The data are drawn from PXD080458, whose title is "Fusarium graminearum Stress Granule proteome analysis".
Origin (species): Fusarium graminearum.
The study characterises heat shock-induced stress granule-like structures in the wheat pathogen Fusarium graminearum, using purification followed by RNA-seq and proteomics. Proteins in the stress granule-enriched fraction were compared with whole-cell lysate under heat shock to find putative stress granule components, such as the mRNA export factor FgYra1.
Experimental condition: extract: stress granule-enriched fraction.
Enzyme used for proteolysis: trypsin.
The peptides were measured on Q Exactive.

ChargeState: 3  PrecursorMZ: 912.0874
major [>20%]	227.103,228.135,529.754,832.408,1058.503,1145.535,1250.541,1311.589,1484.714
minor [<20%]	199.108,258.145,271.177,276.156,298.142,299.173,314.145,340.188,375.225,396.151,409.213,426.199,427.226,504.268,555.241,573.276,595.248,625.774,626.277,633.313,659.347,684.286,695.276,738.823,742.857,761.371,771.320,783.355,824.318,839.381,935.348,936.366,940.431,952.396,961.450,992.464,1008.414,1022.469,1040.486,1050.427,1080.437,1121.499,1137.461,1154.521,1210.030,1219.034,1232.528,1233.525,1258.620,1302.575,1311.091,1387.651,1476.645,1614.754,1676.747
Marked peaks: y2 (276.156) | y3 (375.225) | y4 (504.268) | y5 (633.313) | y6 (761.371) | y7 (832.408) | y8 (961.450) | y9 (1058.503) | y9^2 (529.754) | y10 (1145.535) | y10^2 (573.276) | y11 (1258.620) | y12 (1387.651) | y13 (1484.714) | y13^2 (742.857) | y16^2 (940.431) | y20^2 (1154.521) | y24^2 (1311.091) | b3 (228.135) | b4 (299.173) | b10 (992.464) | b11 (1121.499) | b12 (1250.541) | b12^2 (625.774) | b14 (1476.645) | b14^2 (738.823) | b16 (1676.747) | y2-18 (258.145) | y9-18 (1040.486) | y21-17^2 (1210.030) | y24-17^2 (1302.575) | b12-18 (1232.528) | b12-17 (1233.525) | a4 (271.177) | int EP-28 (199.108) | int EP (227.103) | int PEA (298.142) | int AQN (314.145) | int PEL (340.188) | int HEE (396.151) | int PEAQ (426.199) | int PEAQE (555.241) | int PEAQEE (684.286) | b12^2 iso1 (626.277) | y24^2 iso1 (1311.589)
Candidate: IGGAQNDQAHEEPELSPEAQEEVEK
Probability: 99%
PTMs: none
Molecular formula: C113H176N32O47
Theoretical neutral mass: 2733.2366 Da
Cleavages seen: 19 of 24
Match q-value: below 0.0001
Source protein: BAR domain-containing protein (FUG_LOCUS511941, A0A679NUG2)
Protein positions: 230-254
Species: Gibberella zeae
Order taken from the database: N6-A9, E24-K25